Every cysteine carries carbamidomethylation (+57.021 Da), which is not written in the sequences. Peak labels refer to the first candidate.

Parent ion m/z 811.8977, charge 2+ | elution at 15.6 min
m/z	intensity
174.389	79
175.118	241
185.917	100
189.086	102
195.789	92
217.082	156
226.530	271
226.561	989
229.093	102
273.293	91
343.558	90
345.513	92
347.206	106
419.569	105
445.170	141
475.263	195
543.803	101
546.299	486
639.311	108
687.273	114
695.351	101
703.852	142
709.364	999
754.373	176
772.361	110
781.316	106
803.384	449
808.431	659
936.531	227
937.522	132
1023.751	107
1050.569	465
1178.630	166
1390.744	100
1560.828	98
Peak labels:
- y1+ +R, 175.12
- y3+ +TA, 347.21
- y4+ +Q, 475.26
- y5+ +A, 546.30
- y6+ +Y, 709.36
- y7+ +V, 808.43
- y8+ +K, 936.53
- y9+ +N, 1050.57
- y10+ +Q, 1178.63
- y12++ +NN, 703.85
- y13++ +T, 754.37
- b2+ +DT, 217.08
- b4+ +NN, 445.17
- b6+ +QN, 687.27
- y12-NH3++, 695.35
- a2+, 189.09
- p-NH3++, 803.38
- internal NN, 229.09
Likeliest peptide: DTNNQNKVYAQTAR 99%
Modifications: none | Formula: C66H107N23O25 | Share of listed intensity explained: 64% | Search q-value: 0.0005 | Protein: Yeast cell wall synthesis Kre9/Knh1-like N-terminal domain-containing protein (FOMPIDRAFT_1025419, S8DSU7) | Observed mass: 1621.781 Da | Cleavage: one end was not made by the enzyme | Residues whose order the peaks leave open: T12-A13

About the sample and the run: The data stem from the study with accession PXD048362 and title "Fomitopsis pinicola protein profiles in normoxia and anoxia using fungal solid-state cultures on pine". Species of origin: Fomitopsis pinicola. The proteins had been digested by trypsin. The spectra were recorded on Orbitrap Exploris 480.